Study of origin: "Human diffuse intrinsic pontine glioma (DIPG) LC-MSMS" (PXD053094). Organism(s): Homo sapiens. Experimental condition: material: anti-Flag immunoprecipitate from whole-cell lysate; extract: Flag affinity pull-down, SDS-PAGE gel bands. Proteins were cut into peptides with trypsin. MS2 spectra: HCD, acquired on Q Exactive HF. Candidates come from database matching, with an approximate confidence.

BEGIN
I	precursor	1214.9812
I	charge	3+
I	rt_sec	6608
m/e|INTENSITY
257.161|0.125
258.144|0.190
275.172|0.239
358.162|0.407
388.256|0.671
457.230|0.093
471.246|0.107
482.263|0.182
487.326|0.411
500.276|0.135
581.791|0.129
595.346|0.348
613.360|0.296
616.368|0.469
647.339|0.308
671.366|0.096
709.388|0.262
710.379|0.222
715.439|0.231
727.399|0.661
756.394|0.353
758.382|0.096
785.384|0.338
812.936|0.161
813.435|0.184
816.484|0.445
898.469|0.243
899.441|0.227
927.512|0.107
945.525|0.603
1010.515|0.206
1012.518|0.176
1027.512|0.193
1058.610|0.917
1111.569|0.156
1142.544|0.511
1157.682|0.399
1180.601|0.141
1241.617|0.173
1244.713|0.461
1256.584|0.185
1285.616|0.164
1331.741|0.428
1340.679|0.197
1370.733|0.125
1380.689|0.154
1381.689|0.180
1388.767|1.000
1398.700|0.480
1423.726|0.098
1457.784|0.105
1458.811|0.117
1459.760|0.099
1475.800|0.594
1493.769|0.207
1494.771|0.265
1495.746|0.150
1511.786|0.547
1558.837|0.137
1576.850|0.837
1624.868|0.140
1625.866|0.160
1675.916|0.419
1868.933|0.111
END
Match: LVEGTINPGETC(pam)LIIEDVVTSGSSVLETVEVLQK (very likely)
Modifications: propionamide on C12; Formula: C158H268N38O57S; Error: +7.0 ppm; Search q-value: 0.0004; Order not fixed by the main ion series: L1-T5, P8-E10, E16-D17, Q33-K34
Ion assignments:
y13: 1388.767
y9: 1058.610
y15: 1576.850
y3: 388.256
b7: 727.399
y8: 945.525
y14: 1475.800
b14: 1511.786
b13: 1398.700
y5: 616.368
y11: 1244.713
y7: 816.484
y12: 1331.741
y16: 1675.916
y4: 487.326
internal IED: 358.162
y10: 1157.682
b6-H2O: 595.346
b6: 613.360
b14-NH3: 1494.771
b7-H2O: 709.388
y2: 275.172
y6: 715.439
b7-NH3: 710.379
b14-H2O: 1493.769
b10: 1010.515
y2-NH3: 258.144
b5-H2O: 482.263
b13-H2O M+1: 1381.689
b12: 1285.616
b15 M+1: 1625.866
b11: 1111.569
b13-H2O: 1380.689
b15: 1624.868
y15-H2O: 1558.837
b5: 500.276
y2-H2O: 257.161
b17: 1868.933
internal IIED: 471.246
y8-H2O: 927.512
y14-H2O: 1457.784
internal IEDV: 457.230